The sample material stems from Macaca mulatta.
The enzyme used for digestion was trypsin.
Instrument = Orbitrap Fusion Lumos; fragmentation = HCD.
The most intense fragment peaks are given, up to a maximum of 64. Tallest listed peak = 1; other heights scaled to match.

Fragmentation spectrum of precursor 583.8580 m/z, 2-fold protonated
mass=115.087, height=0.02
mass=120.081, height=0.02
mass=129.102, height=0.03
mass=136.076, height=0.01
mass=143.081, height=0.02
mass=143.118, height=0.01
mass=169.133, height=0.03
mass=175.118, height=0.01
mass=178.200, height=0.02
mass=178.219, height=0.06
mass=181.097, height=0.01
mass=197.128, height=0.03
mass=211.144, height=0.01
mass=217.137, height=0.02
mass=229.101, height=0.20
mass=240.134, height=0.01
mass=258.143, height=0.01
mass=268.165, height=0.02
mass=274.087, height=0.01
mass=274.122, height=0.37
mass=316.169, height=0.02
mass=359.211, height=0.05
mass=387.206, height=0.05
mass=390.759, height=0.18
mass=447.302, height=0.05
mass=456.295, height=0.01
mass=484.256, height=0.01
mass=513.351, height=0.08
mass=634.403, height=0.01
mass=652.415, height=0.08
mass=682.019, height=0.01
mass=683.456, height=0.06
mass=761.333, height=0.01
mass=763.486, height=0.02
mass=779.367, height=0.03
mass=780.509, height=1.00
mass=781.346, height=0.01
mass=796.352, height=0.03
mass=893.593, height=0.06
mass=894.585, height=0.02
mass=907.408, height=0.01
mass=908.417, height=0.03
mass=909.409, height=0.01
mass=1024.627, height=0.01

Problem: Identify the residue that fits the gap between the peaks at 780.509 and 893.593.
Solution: For a gap of 113.084, the match is leucine or isoleucine (L/I), with residue mass 113.084.

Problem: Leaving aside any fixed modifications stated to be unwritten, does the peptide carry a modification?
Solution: No reportable modification.

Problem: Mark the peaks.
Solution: 513.351 is y4+ | 683.456 is y6+ | 780.509 is y7+ | 390.759 is y7++ | 893.593 is y8+ | 447.302 is y8++ | 1024.627 is y9+ | 143.081 is b2+ | 274.122 is b3+ | 387.206 is b4+ | 484.256 is b5+ | 129.102 is y1-H2O+ | 763.486 is y7-NH3+ | 115.087 is a2+ | 359.211 is a4+ | 169.133 is internal PV-CO | 197.128 is internal PV | 211.144 is internal LP | 268.165 is internal PVA | 316.169 is internal AML | 634.403 is internal PVAPLR

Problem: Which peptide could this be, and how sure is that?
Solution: AAMLPVAPLRK - 99%